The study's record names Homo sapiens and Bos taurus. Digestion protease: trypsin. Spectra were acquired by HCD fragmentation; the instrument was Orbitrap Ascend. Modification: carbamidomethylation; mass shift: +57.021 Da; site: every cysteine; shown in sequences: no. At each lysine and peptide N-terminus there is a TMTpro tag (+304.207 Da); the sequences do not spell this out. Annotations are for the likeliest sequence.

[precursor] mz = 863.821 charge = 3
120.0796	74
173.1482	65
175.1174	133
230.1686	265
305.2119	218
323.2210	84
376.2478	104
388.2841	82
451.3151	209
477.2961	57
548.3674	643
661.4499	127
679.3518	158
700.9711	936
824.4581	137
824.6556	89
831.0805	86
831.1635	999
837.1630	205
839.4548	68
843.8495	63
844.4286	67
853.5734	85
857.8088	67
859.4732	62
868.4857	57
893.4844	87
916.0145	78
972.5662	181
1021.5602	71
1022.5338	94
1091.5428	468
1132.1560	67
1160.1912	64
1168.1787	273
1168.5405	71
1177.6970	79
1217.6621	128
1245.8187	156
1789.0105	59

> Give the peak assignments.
{"y(1) +K": 451.3151, "y(2) +P": 548.3674, "y(3) +I": 661.4499, "y(7)^2": 700.9711, "b(1) +A": 376.2478, "b(2) +T": 477.2961, "b(4) +SD": 679.3518, "b(6) +TL": 893.4844, "b(8)-H3PO4": 1091.5428, "b(11)-H3PO4^2": 859.4732, "b(12)-H3PO4^2": 916.0145, "b(13)-H3PO4^2": 972.5662, "precursor-H3PO4^3": 831.1635, "int. PPKII": 853.5734, "intact tag": 305.2119}

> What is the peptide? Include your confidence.
ATSDTLES[Phospho]PPKIIPK
Est. probability: 99%

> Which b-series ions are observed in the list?
b1, b2, b4 and b6.